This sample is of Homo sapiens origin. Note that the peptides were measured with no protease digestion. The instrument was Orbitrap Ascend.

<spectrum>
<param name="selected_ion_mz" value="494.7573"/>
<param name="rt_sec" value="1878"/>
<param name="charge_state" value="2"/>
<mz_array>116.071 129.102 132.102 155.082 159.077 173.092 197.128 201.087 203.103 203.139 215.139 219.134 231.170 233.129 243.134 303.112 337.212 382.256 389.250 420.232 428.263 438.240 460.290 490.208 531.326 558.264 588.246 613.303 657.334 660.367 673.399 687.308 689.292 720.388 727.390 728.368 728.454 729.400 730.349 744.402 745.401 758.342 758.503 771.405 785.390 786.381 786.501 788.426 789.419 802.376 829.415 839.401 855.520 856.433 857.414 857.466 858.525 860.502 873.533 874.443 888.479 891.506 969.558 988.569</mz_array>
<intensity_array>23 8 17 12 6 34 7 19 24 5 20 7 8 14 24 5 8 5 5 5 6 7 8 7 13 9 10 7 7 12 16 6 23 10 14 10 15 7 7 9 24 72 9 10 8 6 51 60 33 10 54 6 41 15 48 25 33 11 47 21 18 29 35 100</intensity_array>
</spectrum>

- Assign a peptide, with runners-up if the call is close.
  AEDTRGQVL (99%)

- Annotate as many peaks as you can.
  - y1, 132.102
- a2, 173.092
- b2, 201.087
- y2, 231.170
- y6, 673.399
- a7, 730.349
- b7, 758.342
- y7-NH3, 771.405
- y7, 788.426
- a8, 829.415
- b8-H2O, 839.401
- b8, 857.414

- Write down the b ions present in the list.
  b2, b7 and b8.

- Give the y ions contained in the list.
  y1, y2, y6 and y7.

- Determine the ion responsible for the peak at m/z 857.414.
  m/z 857.414: b8, the first 8 residues (AEDTRGQV), charge 1+.

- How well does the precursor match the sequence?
  m/z calculated: 494.7565. Resulting error: +1.5 ppm.